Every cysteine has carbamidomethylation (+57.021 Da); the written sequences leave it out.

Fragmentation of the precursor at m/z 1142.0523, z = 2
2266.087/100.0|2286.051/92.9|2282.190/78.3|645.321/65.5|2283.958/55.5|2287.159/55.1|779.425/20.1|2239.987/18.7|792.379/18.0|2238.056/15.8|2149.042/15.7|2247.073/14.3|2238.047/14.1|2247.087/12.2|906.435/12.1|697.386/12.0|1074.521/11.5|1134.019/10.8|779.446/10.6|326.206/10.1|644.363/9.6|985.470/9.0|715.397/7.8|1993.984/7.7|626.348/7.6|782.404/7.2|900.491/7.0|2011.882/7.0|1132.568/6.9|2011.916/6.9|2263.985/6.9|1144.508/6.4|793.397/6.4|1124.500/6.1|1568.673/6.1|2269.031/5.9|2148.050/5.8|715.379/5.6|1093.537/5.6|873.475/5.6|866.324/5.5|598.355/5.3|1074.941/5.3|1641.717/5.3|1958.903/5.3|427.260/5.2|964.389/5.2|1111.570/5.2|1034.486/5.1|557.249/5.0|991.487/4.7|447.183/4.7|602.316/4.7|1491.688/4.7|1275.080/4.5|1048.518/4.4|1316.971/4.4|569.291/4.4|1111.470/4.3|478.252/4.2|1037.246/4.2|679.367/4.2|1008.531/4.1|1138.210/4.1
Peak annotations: {"645.321": "y6", "792.379": "y7", "906.435": "y8", "1568.673": "y13", "2011.916": "y18", "644.363": "b7", "715.397": "b8", "1491.688": "b14", "626.348": "b7-H2O", "697.386": "b8-H2O"}
Call: GITITSAATTCNWNFPTDQGK
Match confidence: 0.90
Modifications: only the fixed ones
Molecular formula: C98H151N27O34S
Share of listed intensity explained: 17%
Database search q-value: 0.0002
Protein match: Elongation factor G (fusA, A0A3M7LG00)

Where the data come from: The origin of the sample is Chryseobacterium nematophagum. Digestion was done with trypsin. The spectra were recorded on timsTOF HT.